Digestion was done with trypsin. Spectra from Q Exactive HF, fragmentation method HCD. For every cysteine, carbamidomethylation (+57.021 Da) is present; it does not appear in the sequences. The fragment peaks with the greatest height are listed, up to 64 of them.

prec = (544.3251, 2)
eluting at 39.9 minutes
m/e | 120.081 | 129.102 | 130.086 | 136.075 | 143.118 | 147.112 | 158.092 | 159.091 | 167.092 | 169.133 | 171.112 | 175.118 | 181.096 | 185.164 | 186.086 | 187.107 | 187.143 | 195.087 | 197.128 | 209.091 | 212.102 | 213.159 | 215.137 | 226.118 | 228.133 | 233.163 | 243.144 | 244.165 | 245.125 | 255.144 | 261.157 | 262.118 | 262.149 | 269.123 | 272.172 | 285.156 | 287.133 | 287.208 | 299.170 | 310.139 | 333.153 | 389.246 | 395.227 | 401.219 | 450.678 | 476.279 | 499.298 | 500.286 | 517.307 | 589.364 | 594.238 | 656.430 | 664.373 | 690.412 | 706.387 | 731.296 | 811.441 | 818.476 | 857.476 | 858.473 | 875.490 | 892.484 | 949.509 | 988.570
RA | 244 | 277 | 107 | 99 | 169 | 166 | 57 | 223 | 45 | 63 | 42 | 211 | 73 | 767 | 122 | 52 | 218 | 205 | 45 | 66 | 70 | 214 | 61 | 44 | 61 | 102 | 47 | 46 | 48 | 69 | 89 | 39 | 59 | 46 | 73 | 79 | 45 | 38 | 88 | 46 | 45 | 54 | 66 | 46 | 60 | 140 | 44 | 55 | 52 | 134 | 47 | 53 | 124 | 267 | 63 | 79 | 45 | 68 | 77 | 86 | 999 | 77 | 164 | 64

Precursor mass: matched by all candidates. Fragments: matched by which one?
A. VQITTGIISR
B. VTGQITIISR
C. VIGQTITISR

C, which is VIGQTITISR. Matched b and y ions stand at 4 for A, 4 for B and 9 for C.

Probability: 0.99
Peak annotations: 143.118 -> internal IG-CO, 158.092 -> y(1)-NH3, 171.112 -> internal IG, 175.118 -> y(1), 185.164 -> a(2), 186.086 -> internal GQ, 187.143 -> internal TI-CO, 197.128 -> internal TI-H2O, 213.159 -> b(2), 215.137 -> internal TI, 245.125 -> y(2)-NH3, 262.149 -> y(2), 269.123 -> internal GQT-H2O, 287.133 -> internal GQT, 299.170 -> internal IGQ, 476.279 -> y(4), 589.364 -> y(5), 690.412 -> y(6), 818.476 -> y(7), 857.476 -> y(8)-H2O, 875.490 -> y(8), 988.570 -> y(9)